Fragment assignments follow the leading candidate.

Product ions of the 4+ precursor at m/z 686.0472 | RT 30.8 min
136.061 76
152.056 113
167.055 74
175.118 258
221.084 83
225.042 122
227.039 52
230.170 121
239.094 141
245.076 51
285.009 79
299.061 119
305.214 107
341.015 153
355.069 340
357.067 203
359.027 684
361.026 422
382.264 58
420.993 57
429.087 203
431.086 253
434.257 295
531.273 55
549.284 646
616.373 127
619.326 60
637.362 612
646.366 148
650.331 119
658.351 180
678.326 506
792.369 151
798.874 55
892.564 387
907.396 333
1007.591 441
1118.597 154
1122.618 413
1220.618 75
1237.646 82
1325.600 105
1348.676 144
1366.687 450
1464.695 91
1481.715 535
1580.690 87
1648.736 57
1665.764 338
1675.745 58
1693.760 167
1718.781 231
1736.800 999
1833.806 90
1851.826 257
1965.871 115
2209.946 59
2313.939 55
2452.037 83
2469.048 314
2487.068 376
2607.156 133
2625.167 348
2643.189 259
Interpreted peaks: 175.118 y1 +R, 382.264 y3++ +K(+304.21)R, 892.564 y4 +E, 1007.591 y5 +D, 1122.618 y6 +D, 1237.646 y7 +D, 619.326 y7++, 1366.687 y8 +E, 1481.715 y9 +D, 798.874 y10++ +D, 434.257 b1 +(+304.21)-E, 549.284 b2 +D, 678.326 b3 +E, 792.369 b4 +N, 907.396 b5 +D, 1220.618 y7-NH3, 1348.676 y8-H2O, 1464.695 y9-NH3, 1665.764 y11-H3PO4, 1736.800 y12-H3PO4, 1851.826 y13-H3PO4, 1965.871 y14-H3PO4, 2209.946 y16-H3PO4, 531.273 b2-H2O, 650.331 a3, 245.076 internal DE, 305.214 whole tag
Peptide: (+304.21)-EDENDAS(+79.97)DDEDDDEK(+304.21)RR
ID confidence: high, 99%
Theoretical neutral mass: 2740.1594 Da
Precursor error: +0.1 ppm
Share of listed intensity explained: 51%
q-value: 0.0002
Protein match: PAX3- and PAX7-binding protein 1 (Paxbp1, P58501)
Position in protein: 258-274
Taxon: Mus musculus
Observed mass: 2740.160 Da
Order not shown by the fragments: A6-S7, K15-R16

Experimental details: The sample was obtained from Mus musculus. Experimental condition: material: chondrocytes; extract: phosphopeptide enriched (Fe-NTA); fraction: 09. Enzymatic digestion was performed using trypsin. Instrument for these spectra: Orbitrap Fusion Lumos.